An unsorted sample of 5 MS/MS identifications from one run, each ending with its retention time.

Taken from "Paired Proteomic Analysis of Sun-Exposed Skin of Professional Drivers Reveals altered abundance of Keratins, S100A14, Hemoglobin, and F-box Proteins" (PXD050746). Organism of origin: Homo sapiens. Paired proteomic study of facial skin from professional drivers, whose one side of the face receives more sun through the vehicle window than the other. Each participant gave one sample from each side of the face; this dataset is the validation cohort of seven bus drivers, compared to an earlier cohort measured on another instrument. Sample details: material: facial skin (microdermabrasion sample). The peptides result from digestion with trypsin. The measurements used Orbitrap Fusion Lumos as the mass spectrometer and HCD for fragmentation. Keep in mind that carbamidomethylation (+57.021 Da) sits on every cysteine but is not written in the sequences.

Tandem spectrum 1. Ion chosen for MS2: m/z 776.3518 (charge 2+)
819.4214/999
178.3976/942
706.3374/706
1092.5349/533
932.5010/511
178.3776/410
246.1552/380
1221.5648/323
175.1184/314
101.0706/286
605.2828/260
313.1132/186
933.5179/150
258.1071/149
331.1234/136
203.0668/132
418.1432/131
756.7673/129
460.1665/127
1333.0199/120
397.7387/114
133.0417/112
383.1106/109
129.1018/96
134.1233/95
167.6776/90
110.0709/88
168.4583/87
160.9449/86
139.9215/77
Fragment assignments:
175.1184: y1
246.1552: y2
605.2828: y5
706.3374: y6
819.4214: y7
932.5010: y8
1092.5349: y9
1221.5648: y10
203.0668: b2
331.1234: b3
460.1665: b4
313.1132: b3-H2O
258.1071: int QE
101.0706: Q immonium
133.0417: C(cam) immonium
Possible sequences:
- DSQECILTETEAR (99%)
Retention time: 41.7 min

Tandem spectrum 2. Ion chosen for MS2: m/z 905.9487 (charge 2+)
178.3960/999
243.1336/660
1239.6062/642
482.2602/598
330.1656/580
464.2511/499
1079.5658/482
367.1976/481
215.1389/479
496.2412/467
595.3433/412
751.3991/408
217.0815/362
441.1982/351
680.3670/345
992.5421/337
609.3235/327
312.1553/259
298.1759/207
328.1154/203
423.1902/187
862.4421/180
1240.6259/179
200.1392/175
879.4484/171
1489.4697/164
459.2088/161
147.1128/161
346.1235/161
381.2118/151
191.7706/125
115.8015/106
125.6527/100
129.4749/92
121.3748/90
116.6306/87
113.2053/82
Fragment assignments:
147.1128: y1
367.1976: y3
496.2412: y4
609.3235: y5
680.3670: y6
751.3991: y7
992.5421: y9
1079.5658: y10
1239.6062: y11
243.1336: b2
330.1656: b3
459.2088: b4
312.1553: b3-H2O
441.1982: b4-H2O
215.1389: a2
217.0815: int ES
328.1154: int ESE-H2O
346.1235: int ESE
Possible sequences:
- LESELCSLQAALEGYK (99%)
Retention time: 84.2 min

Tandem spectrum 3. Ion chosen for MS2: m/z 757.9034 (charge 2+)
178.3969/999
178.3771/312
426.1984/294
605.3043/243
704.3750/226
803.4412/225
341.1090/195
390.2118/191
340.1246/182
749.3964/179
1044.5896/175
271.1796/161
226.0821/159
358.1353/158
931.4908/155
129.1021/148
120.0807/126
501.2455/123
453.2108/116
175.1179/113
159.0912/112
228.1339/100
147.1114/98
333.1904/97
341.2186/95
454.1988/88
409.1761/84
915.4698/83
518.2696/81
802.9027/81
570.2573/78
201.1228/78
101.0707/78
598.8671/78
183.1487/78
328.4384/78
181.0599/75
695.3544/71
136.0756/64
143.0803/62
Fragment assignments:
147.1114: y1
333.1904: y2
390.2118: y3
518.2696: y4
605.3043: y5
704.3750: y6
803.4412: y7
931.4908: y8
1044.5896: y9
358.1353: b3
129.1021: y1-H2O
501.2455: y4-NH3
226.0821: b2-NH3
340.1246: b3-H2O
341.1090: b3-NH3
453.2108: b4-H2O
454.1988: b4-NH3
101.0707: a1
749.3964: precursor-NH3^2
228.1339: int QV
341.2186: int LQV
159.0912: W immonium
Possible sequences:
- QNDILQVVSQGWK (99%)
Retention time: 78.8 min

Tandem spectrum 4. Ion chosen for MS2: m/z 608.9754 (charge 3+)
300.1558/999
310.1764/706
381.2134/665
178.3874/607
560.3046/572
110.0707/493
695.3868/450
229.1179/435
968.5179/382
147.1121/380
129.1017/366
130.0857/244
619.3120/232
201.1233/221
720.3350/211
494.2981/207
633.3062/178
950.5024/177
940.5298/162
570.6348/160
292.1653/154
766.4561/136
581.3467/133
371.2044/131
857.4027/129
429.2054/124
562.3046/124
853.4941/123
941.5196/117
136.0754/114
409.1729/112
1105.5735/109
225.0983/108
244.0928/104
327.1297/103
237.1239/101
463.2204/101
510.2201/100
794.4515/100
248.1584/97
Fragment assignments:
147.1121: y1
248.1584: y2
560.3046: y6
720.3350: y7
857.4027: y8
429.2054: y8^2
570.6348: y16^3
371.2044: b3
581.3467: b5
695.3868: b6
794.4515: b7
968.5179: b9
1105.5735: b10
633.3062: b11^2
129.1017: y1-H2O
130.0857: y1-NH3
950.5024: b9-H2O
766.4561: a7
110.0707: H immonium
Possible sequences:
- DVRPINVSSHCPSAGTK (99%)
Retention time: 24.5 min

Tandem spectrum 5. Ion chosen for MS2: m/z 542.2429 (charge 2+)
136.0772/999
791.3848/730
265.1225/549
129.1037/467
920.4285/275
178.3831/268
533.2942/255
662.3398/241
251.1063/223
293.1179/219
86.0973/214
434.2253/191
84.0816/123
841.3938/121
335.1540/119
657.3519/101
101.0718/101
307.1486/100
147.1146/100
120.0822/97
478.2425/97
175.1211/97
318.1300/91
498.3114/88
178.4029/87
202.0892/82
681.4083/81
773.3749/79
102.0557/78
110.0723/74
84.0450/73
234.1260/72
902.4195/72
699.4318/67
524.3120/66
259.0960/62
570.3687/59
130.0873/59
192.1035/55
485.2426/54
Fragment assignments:
175.1211: y1
335.1540: y2
434.2253: y3
533.2942: y4
662.3398: y5
791.3848: y6
920.4285: y7
293.1179: b2
318.1300: y2-NH3
773.3749: y6-H2O
902.4195: y7-H2O
265.1225: a2
259.0960: int EE
84.0450: E-H2O immonium
102.0557: E immonium
136.0772: Y immonium
Possible sequences:
- YEEEVVCR (99%)
Retention time: 23.8 min